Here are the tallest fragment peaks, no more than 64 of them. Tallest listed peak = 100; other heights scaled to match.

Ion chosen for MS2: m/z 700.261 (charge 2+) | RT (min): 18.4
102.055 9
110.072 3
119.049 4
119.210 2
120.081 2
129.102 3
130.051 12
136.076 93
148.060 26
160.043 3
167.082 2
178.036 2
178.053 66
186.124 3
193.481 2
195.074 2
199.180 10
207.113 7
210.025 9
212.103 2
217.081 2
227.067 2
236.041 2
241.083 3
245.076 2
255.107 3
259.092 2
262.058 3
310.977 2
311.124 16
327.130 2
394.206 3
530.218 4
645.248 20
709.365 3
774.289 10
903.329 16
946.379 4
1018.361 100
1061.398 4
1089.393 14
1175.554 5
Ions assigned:
y1	148.060
y2	311.124
b4	530.218
b5	645.248
b6	774.289
b7	903.329
b8	1018.361
b9	1089.393
y1-H2O	130.051
b2-NH3	255.107
a9	1061.398
int ED-CO	217.081
int ED-H2O	227.067
int EE-H2O	241.083
int ED	245.076
int EE	259.092
imm. E	102.055
imm. Y	136.076
Match: DREEDEEDAYE
How sure: confident, 99%
Molecular formula: C55H78N14O29
Matched intensity: 70%
Cleavages seen: 7 of 10
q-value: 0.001
Taxon: Mus musculus
Stretches of unproven order: D1-E4

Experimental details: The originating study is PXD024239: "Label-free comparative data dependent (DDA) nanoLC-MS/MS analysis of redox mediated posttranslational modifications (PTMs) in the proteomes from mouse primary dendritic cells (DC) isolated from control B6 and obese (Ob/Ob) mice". The sample comes from Mus musculus. Proteins were cut into peptides with trypsin. Data acquired on Q Exactive HF.